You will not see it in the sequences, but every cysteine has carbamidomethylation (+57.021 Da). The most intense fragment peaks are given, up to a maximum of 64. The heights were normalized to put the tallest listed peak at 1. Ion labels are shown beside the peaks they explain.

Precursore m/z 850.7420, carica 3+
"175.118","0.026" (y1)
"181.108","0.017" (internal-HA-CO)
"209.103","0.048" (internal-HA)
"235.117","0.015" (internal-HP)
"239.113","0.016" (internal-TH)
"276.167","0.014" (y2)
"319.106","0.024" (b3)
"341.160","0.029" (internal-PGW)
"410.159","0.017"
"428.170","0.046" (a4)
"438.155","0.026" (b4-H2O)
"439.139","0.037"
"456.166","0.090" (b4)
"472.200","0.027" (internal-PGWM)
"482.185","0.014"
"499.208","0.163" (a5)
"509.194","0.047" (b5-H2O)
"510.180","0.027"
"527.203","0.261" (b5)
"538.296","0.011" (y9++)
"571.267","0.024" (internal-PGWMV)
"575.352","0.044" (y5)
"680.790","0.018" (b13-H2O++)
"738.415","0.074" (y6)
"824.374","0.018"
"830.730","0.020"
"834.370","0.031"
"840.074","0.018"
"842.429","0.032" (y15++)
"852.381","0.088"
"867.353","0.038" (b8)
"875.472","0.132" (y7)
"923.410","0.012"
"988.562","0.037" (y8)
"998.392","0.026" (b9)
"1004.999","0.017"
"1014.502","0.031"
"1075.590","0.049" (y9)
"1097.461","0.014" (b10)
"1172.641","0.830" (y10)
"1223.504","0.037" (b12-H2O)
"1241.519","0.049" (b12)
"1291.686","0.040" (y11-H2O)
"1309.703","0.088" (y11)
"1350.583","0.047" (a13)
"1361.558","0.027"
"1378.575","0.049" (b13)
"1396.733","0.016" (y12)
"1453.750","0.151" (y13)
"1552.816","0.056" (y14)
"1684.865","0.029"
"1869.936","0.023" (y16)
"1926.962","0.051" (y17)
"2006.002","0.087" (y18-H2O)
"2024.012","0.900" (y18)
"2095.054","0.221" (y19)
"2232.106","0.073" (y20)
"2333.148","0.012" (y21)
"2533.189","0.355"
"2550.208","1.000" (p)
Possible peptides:
  CGTHAPGWMVGSHPSLHYSLVTR, 99%
Monoisotopic mass: 2549.2056 Da | Mass error: -0.6 ppm | Matched intensity: 87% | Cleavages seen: 19 of 22 | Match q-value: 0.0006 | Measured neutral mass: 2549.204 Da

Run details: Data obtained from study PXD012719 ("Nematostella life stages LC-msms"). The sample under study is from Nematostella vectensis. Protein digestion was performed with trypsin. The peptides were measured on Q Exactive. Where isotope peaks gave a fragment's charge, it was converted to its singly charged m/z.